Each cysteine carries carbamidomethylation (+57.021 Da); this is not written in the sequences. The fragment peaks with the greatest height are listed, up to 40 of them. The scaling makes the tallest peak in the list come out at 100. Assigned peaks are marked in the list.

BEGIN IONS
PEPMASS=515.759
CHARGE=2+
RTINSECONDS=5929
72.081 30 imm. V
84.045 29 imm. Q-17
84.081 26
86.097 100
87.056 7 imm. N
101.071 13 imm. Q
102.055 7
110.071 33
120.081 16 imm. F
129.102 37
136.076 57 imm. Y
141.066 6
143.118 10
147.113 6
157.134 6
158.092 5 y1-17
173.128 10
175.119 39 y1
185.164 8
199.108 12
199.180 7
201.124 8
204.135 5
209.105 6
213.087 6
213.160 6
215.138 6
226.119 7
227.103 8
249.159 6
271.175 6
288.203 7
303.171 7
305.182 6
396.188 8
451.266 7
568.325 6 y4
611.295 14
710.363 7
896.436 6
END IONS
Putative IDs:
1. YGNQFFVR 0.90
Formula: C49H67N13O12 | Share of listed intensity explained: 34% | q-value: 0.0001

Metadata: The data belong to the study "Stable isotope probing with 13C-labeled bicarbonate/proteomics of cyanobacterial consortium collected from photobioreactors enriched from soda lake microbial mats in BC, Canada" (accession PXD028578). Experimental condition: organism: cyanobacterial consortium (Candidatus Phormidium alkaliphilum with heterotrophic bacteria); material: cell pellet; treatment: 13C-bicarbonate (2% 13C); setting: stirred photobioreactor, 16:8 h light:dark. For digestion, trypsin was used. Instrument: Q Exactive (fragmentation by HCD).